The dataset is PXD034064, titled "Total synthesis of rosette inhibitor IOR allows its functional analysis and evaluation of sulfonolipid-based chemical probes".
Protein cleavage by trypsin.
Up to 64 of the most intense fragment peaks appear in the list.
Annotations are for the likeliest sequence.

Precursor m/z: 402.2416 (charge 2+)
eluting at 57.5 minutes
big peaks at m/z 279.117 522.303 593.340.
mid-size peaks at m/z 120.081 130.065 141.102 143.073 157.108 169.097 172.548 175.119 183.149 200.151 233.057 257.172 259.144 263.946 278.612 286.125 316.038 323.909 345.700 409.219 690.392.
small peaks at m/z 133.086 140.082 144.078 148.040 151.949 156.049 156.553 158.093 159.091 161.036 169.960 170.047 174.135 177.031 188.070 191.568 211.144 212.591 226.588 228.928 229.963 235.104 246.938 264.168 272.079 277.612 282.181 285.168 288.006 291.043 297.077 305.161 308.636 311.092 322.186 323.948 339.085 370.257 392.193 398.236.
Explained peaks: 120.081 [immonium F], 157.108 [y(1)-H2O], 158.093 [y(1)-NH3], 175.119 [y(1)], 183.149 [a(2)], 211.144 [b(2)], 264.168 [b(3)-H2O], 282.181 [b(3)], 305.161 [y(2)-NH3], 322.186 [y(2)], 345.700 [y(6)^2+], 392.193 [y(3)-NH3], 409.219 [y(3)], 522.303 [y(4)], 593.340 [y(5)], 690.392 [y(6)]
Top candidate: LPALSFR - 99%
PTMs: none
Molecular formula: C38H62N10O9
Mass error: -1.8 ppm
Matched intensity: 40%
Cleavages seen: 6 of 6
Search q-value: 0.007
Protein match: Myotubularin phosphatase domain-containing protein (PTSG_01664, F2TYL0)
Position in protein: 139-145
Taxon: Salpingoeca rosetta
Order not shown by the fragments: none